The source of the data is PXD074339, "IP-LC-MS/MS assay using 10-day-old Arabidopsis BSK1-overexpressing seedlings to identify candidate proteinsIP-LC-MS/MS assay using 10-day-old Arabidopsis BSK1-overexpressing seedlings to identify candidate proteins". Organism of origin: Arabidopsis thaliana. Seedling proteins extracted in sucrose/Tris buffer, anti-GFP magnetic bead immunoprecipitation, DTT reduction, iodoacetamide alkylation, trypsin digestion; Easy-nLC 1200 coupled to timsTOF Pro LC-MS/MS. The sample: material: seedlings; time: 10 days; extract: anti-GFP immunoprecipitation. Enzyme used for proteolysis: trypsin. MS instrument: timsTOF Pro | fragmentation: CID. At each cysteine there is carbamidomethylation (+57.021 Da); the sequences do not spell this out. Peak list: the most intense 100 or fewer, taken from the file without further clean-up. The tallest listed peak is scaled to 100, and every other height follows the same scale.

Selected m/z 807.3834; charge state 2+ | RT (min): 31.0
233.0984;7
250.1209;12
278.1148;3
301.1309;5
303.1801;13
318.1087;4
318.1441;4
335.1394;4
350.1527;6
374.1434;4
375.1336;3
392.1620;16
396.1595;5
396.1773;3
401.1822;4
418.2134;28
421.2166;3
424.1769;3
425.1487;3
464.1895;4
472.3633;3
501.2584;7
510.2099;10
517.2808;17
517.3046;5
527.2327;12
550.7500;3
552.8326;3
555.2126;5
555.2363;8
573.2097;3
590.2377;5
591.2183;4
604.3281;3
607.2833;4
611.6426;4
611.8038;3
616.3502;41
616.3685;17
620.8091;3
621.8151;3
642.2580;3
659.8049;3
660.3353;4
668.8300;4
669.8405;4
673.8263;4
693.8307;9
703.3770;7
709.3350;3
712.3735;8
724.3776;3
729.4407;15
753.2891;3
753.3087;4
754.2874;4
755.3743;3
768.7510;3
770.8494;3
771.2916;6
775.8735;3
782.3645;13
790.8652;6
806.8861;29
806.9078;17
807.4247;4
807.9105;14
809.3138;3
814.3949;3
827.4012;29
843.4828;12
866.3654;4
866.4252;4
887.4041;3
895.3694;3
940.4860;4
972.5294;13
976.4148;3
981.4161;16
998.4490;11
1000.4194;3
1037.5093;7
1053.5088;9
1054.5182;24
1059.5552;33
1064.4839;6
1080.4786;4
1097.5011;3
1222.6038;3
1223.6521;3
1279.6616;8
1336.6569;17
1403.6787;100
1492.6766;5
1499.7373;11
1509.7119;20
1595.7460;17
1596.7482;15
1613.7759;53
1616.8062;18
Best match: NYGGYSENIVVDQR
Reliability: 0.99
PTMs: none | Mass error: +2.5 ppm | Bond coverage: 12 of 13 | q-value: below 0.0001 | Protein match: Probable cinnamyl alcohol dehydrogenase 9 (CAD9, P42734) | Residues: 134-147 | Species: Arabidopsis thaliana | Neutral mass: 1612.752 Da | Stretches of unproven order: Q13-R14
Ion assignments: y2 = 303.18; y3 = 418.21; y4 = 517.28; y5 = 616.35; y6 = 729.44; y7 = 843.48; y8 = 972.53; y9 = 1059.56; y10 = 1222.60; y10++ = 611.80; y11 = 1279.66; y12 = 1336.66; y12++ = 668.83; y13 = 1499.74; b2 = 278.11; b3 = 335.14; b4 = 392.16; b5 = 555.21; b6 = 642.26; b7 = 771.29; b9 = 998.45; b10 = 1097.50; y3-NH3 = 401.18; b3-NH3 = 318.11; b4-H2O = 374.14; b4-NH3 = 375.13; b7-H2O = 753.29; b7-NH3 = 754.29; b9-NH3 = 981.42; b10-NH3 = 1080.48; a2 = 250.12; a5 = 527.23; prec = 1613.78